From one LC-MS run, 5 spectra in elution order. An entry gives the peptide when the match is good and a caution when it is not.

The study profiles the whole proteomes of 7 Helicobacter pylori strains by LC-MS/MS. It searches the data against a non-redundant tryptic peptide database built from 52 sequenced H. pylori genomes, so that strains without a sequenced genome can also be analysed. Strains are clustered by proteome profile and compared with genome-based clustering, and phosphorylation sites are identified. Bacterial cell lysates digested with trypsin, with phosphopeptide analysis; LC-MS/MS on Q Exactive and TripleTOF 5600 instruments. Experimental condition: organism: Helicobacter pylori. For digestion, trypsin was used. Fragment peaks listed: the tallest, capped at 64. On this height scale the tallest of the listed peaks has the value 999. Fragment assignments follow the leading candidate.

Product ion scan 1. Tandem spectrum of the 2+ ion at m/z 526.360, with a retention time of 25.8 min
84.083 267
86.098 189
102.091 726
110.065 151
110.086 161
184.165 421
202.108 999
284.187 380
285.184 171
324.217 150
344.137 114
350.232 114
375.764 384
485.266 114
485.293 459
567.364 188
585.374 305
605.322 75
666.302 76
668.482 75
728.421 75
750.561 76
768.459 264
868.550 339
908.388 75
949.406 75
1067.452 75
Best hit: none found

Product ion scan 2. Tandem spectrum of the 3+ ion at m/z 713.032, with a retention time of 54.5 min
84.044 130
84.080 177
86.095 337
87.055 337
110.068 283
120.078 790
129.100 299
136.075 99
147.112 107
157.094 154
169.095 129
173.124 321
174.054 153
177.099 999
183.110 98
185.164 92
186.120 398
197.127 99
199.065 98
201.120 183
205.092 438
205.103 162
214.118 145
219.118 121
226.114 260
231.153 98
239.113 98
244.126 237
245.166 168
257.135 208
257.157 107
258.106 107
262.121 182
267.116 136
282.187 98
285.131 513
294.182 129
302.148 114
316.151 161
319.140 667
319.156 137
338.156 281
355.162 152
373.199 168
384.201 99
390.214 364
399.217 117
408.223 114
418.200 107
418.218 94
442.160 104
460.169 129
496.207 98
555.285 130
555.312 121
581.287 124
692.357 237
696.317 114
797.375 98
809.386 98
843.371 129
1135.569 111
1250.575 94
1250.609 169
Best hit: none found

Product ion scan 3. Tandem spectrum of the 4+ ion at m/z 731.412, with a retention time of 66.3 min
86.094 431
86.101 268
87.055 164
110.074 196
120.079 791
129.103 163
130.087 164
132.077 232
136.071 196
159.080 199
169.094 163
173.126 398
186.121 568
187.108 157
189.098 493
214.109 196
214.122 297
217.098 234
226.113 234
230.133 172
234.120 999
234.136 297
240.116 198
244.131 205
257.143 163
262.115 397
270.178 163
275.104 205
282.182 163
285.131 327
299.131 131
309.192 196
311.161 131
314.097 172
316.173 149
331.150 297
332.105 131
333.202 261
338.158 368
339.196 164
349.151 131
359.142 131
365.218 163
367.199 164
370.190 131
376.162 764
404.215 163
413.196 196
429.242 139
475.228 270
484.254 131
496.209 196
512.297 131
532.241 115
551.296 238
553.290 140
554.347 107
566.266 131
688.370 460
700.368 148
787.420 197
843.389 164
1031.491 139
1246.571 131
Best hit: none found

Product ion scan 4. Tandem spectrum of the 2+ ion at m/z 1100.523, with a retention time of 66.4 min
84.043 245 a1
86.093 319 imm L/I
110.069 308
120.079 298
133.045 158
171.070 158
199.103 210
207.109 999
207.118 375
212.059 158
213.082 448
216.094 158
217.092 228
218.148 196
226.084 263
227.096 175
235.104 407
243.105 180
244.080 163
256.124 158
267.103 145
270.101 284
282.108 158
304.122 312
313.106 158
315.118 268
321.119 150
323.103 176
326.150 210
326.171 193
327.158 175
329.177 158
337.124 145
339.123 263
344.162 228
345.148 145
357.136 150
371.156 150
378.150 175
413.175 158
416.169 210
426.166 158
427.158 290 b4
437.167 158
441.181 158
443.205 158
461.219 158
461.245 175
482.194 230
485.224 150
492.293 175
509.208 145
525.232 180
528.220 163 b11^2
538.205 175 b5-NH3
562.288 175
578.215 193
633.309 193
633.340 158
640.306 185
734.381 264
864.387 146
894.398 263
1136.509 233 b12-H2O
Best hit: [-17.0265]-QDEAKSAGADVVGGDDLAEEIK - 0.60

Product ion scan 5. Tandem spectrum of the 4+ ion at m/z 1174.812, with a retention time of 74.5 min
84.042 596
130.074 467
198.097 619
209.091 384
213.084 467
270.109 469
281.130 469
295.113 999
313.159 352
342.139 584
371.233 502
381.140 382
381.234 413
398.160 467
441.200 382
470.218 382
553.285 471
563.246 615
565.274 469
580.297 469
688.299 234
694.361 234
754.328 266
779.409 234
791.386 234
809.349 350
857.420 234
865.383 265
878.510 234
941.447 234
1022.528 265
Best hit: no reliable match